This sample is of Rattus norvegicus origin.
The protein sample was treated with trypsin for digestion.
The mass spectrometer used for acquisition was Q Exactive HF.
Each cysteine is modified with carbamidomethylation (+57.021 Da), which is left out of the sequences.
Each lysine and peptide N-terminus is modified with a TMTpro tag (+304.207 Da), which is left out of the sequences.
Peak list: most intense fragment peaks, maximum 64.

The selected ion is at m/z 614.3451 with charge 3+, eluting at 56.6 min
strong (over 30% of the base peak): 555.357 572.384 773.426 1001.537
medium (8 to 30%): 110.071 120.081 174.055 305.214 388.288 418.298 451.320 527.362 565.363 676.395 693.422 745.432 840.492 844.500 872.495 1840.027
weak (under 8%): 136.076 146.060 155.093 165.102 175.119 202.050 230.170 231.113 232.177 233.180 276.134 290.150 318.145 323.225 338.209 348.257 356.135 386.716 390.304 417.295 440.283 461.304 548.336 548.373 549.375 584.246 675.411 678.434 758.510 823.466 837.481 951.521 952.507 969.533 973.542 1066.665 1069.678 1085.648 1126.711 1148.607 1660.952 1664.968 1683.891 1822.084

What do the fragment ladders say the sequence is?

Neutral mass 1840.013 Da (precursor m/z 614.3451, 3+).

The y ladder begins at 19.018 (water plus a proton) and is read from the C-terminus:
y1 451.320: +432.302 = K(+304.21)
y2 565.363: +114.043 = N
y3 693.422: +128.059 = Q
y4 840.492: +147.070 = F
y5 969.533: +129.041 = E
Subtract the last y ion from the whole peptide (MH+): 871.49 = a gap (residues unknown)

b ions read from the N-terminal end; the starting point is a proton (1.007):
b1 418.298: +417.291 = L/I with the terminal +304.21
b2 555.357: +137.059 = H
b ion 773.426: +218.069 = a mass that would fit A + M(+15.99), or M + S
b ion 872.495: +99.069 = V
b ion 1001.537: +129.042 = E
b ion 1148.607: +147.070 = F
Beyond the last b ion, up to the whole peptide (MH+, less water): 674.40 = a gap (residues unknown)

So far the sequence reads LH(218.069 Da)VEFQNK, with masses in place of the unread parts. Read L as L or I.

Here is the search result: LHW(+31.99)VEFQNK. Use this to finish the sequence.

218.069 Da is W(+31.99), whose residues add up to 218.069.
The peptide's calculated mass is 1840.013 Da.

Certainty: 90%
Annotated peaks: 110.07 (immonium H), 120.08 (immonium F), 276.13 (internal FQ), 290.15 (internal W(+31.99)V-CO), 305.21 (cleaved tag), 318.15 (internal W(+31.99)V), 356.14 (internal HW(+31.99)), 390.30 (a(1)), 418.30 (b(1)), 451.32 (y(1)), 527.36 (a(2)), 548.34 (y(2)-NH3), 555.36 (b(2)), 565.36 (y(2)), 584.25 (internal HW(+31.99)VE), 675.41 (y(3)-H2O), 676.40 (y(3)-NH3), 693.42 (y(3)), 745.43 (a(3)), 773.43 (b(3)), 823.47 (y(4)-NH3), 840.49 (y(4)), 844.50 (a(4)), 872.50 (b(4)), 951.52 (y(5)-H2O), 952.51 (y(5)-NH3), 969.53 (y(5)), 973.54 (a(5)), 1001.54 (b(5)), 1148.61 (b(6))